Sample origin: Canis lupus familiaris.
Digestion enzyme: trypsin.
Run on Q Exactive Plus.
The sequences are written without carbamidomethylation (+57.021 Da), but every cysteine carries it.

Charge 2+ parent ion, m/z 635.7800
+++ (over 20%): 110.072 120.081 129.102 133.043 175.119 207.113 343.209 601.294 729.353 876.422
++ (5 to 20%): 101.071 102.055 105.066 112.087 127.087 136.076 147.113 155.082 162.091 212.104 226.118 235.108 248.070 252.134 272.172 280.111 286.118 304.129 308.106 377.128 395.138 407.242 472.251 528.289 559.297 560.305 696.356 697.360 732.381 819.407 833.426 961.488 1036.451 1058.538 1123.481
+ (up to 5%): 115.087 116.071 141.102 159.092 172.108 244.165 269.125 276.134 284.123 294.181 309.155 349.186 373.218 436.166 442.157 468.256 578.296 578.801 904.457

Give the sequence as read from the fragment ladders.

With m/z 635.7800 and charge 2+, the precursor has a neutral mass of 1269.545 Da.

The y series goes from the C-terminus, and its starting value is water plus a proton (19.018):
y1 175.119: +156.101 = R
y2 272.172: +97.053 = P
y3 343.209: +71.037 = A
y4 472.251: +129.042 = E
y5 601.294: +129.043 = E
y6 729.353: +128.059 = Q
y7 876.422: +147.069 = F
y8 1036.451: +160.029 = C(+57.02)
y9 1123.481: +87.030 = S
Interval from the last y ion to the full peptide (MH+): 147.07 = F

b series, reading in from the N-terminus, initial value a proton (1.007):
b2 235.108: +234.101 = a gap that fits A + Y, or F + S, or H + P (order open)
b3 395.138: +160.030 = C(+57.02)

The sequence assigned to this spectrum is FSCFQEEAPR, and its computed mass is 1269.545 Da.

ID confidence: firm, 99%
Peak annotations: imm(Q) = 101.071 | imm(E) = 102.055 | imm(R-NH3) = 112.087 | imm(F) = 120.081 | imm(C(cam)) = 133.043 | y_1 = 175.119 | a_2 = 207.113 | b_2 = 235.108 | int SC = 248.070 | y_2 = 272.172 | int FQ = 276.134 | int CF-CO = 280.111 | int CF = 308.106 | y_3 = 343.209 | b_3-H2O = 377.128 | b_3 = 395.138 | int CFQ = 436.166 | y_4 = 472.251 | y_5 = 601.294 | y_6 = 729.353 | y_7 = 876.422 | y_8 = 1036.451 | y_9 = 1123.481